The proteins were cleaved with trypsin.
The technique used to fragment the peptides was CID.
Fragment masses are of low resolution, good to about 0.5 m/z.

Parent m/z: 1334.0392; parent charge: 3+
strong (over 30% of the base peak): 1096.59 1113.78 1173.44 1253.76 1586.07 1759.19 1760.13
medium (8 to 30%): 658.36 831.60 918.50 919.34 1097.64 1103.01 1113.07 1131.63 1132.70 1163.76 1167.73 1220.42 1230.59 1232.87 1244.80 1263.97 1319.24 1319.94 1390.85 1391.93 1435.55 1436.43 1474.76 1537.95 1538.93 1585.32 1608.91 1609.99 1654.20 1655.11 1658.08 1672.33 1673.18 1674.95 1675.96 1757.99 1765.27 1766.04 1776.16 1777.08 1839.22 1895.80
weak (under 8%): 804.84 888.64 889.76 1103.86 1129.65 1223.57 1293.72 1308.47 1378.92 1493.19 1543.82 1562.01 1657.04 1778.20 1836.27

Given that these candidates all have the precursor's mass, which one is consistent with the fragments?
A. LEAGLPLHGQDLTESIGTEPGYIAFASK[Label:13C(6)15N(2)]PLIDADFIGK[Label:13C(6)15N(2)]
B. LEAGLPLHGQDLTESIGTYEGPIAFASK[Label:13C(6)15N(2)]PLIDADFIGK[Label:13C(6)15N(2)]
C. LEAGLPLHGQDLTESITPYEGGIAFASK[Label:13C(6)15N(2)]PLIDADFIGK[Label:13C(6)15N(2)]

Pick C, LEAGLPLHGQDLTESITPYEGGIAFASK[Label:13C(6)15N(2)]PLIDADFIGK[Label:13C(6)15N(2)]. In terms of matched b and y ions, the counts are 26 for A, 26 for B and 31 for C.

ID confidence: 99%
Identified fragments: 1173.44: y33^3+; 1096.59: y10; 1759.19: y33^2+; 1253.76: y36^3+; 1654.20: y31^2+; 1113.07: y21^2+; 1163.76: y22^2+; 1608.91: y15; 1776.16: b17; 1097.64: y10 iso1; 1585.32: y30^2+; 1777.08: b17 iso1; 1537.95: y14; 1319.94: y12; 1474.76: b14; 1672.33: b32^2+; 1263.97: y24^2+ or b36^3+; 1390.85: y13; 1757.99: b17-H2O; 1232.87: y11; 1435.55: y27^2+; 1765.27: b34^2+; 1131.63: b11; 1609.99: y15 iso1; 918.50: y18^2+; 658.36: y6; 1675.96: b16 iso1; 1132.70: b11 iso1; 1391.93: y13 iso1; 831.60: b8; 1538.93: y14 iso1; 1674.95: b16; 1244.80: b12; 1220.42: y23^2+; 1658.08: b16-H2O iso1; 1836.27: y18; 1657.04: b16-H2O; 1543.82: b15-H2O; 1378.92: y26^2+; 1493.19: y28^2+; 1562.01: b15